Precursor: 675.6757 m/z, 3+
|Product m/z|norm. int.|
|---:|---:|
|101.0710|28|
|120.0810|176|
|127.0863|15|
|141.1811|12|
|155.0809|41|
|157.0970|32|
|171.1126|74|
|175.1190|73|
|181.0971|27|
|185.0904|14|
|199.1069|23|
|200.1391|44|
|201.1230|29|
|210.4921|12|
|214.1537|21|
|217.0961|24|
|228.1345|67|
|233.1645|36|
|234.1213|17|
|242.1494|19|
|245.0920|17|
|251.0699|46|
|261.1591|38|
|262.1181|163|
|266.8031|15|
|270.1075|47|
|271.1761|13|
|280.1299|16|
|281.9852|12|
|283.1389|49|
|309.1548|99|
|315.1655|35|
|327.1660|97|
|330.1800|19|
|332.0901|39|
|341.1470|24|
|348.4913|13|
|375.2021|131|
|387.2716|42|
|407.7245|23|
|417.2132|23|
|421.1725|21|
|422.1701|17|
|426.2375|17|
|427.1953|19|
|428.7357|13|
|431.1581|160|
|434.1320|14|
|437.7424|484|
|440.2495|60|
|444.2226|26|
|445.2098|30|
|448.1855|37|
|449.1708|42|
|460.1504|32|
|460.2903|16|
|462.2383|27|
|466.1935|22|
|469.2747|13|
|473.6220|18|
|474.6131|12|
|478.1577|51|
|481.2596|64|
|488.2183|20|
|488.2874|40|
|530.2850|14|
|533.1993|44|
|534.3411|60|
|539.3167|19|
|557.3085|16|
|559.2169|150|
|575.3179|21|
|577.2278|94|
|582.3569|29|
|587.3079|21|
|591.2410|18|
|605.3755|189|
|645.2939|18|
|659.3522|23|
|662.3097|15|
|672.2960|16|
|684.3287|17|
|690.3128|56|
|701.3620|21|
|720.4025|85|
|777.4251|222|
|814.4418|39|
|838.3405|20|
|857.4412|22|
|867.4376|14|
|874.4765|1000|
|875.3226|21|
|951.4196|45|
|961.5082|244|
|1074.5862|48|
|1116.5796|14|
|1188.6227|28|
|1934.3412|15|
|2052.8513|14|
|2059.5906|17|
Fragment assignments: {"101.0710": "imm Q", "120.0810": "imm F", "127.0863": "PG-CO internal", "155.0809": "PG internal", "157.0970": "SP-CO internal", "171.1126": "PT-CO internal", "175.1190": "y1", "181.0971": "PT-H2O internal", "185.0904": "SP internal", "199.1069": "PT internal", "200.1391": "NL-CO internal", "201.1230": "LS internal", "214.1537": "QI-CO internal", "228.1345": "NL internal", "233.1645": "IF-CO internal", "234.1213": "FN-CO internal", "242.1494": "QI internal", "251.0699": "b2", "261.1591": "IF internal", "262.1181": "FN internal", "270.1075": "PGD internal", "271.1761": "y2-NH3", "309.1548": "PTQ-H2O internal", "315.1655": "NLS internal", "327.1660": "PTQ internal", "341.1470": "PGDA internal", "375.2021": "IFN internal", "387.2716": "y3", "421.1725": "a4", "428.7357": "y8-H2O++", "431.1581": "b4-H2O", "437.7424": "y8++", "440.2495": "PTQI internal", "449.1708": "b4", "478.1577": "C[+47.9847]PTQ internal", "481.2596": "y9++", "488.2874": "IFNL internal", "534.3411": "y4", "559.2169": "b5-H2O", "577.2278": "b5", "605.3755": "y5", "659.3522": "y12-H2O++", "672.2960": "b6-H2O", "690.3128": "b6", "701.3620": "PTQIFN internal", "720.4025": "y6", "777.4251": "y7", "874.4765": "y8", "951.4196": "b8", "961.5082": "y9", "1074.5862": "y10"}
Shortlist: {"VC[+47.9847]PTQIFNLSPGDAFVIR": 0.90}
Mods: trioxidation on C2
Elemental formula: C90H141N23O28S
Theoretical neutral mass: 2024.0037 Da
Precursor mass error: +0.8 ppm
Intensity explained: 82%
Measured neutral mass: 2024.005 Da
Order taken from the database: V1-C2, P3-T4, F7-N8, V16-I17

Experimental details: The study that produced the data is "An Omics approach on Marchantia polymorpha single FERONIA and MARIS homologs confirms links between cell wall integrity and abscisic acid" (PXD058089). The sample material stems from Marchantia polymorpha. Sample conditions: run type: fraction series; material: thallus with rhizoids; pooled conditions: Tak-1, Tak-2, Mpfer-1, Mpmri-1; extract: strong cation exchange fractionation; fraction: SCX fraction 5. Proteolysis was carried out with trypsin. The mass spectrometer used was Q Exactive Plus, with HCD as the fragmentation method.